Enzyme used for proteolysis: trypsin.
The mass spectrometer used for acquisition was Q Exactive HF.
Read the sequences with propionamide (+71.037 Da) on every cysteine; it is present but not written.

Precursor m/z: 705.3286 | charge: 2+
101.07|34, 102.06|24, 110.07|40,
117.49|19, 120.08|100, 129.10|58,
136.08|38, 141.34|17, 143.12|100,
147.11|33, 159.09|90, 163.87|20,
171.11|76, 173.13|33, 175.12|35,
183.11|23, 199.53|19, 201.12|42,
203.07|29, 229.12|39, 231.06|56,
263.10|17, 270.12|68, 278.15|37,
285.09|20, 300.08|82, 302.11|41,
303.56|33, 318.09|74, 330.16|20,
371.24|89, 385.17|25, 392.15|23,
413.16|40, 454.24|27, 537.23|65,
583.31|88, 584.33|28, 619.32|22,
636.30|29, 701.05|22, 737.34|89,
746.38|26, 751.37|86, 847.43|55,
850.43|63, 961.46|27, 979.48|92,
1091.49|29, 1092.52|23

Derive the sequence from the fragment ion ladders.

A neutral mass of 1408.643 Da follows from the precursor at m/z 705.3286 with charge 2+.

y ladder as read from the C-terminus, with water plus a proton (19.018) as the base:
y1 147.11: +128.09 = K
y2 278.15: +131.04 = M
y? 537.23: +259.08 = possibly M + Q
y? 636.30: +99.07 = V
y? 850.43: +214.13 = possibly L/I + T
y? 979.48: +129.05 = E
Intact peptide (MH+) less the final y ion: 430.17 = a gap that this step does not resolve

b-ion ladder, read starting at the N-terminus, from a single proton (1.007):
b2 231.06: +230.05 = a gap consistent with D + D
b3 318.09: +87.03 = S

Between the cleavages of b 318.09 and y 979.48, by the precursor mass: 113.09 = L/I

Together the steps give <230.05>SLE<214.13>V<259.08>MK, with each open stretch written as its mass. I and L are not distinguished.

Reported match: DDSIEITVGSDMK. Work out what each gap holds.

DD weighs 230.054, for the gap of 230.05.
IT weighs 214.132, for the gap of 214.13.
GSD weighs 259.080, for the gap of 259.08.
Calculated mass 1408.639 Da; observed 1408.643 Da.

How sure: confident
Fragment assignments:
mz,ion
102.06,immonium E
129.10,y1-H2O
147.11,y1
203.07,a2
231.06,b2
278.15,y2
300.08,b3-H2O
318.09,b3
413.16,b4-H2O
537.23,y5
636.30,y6
850.43,y8
961.46,y9-H2O
979.48,y9